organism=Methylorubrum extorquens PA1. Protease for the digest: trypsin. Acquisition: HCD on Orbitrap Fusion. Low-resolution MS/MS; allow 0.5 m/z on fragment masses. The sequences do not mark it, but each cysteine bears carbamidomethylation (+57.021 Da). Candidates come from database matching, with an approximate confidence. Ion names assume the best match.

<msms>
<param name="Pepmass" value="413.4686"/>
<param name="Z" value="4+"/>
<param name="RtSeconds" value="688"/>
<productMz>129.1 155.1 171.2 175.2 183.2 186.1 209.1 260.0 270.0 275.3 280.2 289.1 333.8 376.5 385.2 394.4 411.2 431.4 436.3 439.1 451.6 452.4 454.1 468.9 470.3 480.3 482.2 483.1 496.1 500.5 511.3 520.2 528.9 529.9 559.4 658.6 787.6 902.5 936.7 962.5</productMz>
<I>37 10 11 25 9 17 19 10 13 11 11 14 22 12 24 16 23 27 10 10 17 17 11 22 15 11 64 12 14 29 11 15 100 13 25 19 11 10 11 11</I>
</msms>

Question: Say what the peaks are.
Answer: 175.2 (y1), 431.4 (y4), 559.4 (y5), 280.2 (y5²⁺), 658.6 (y6), 787.6 (y7), 394.4 (y7²⁺), 902.5 (y8), 500.5 (y9²⁺), 528.9 (y10²⁺), 209.1 (b2), 411.2 (b4), 482.2 (b5), 483.1 (b5+i)

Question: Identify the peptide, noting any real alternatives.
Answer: AHSDALGPDEVKGAKR (0.99)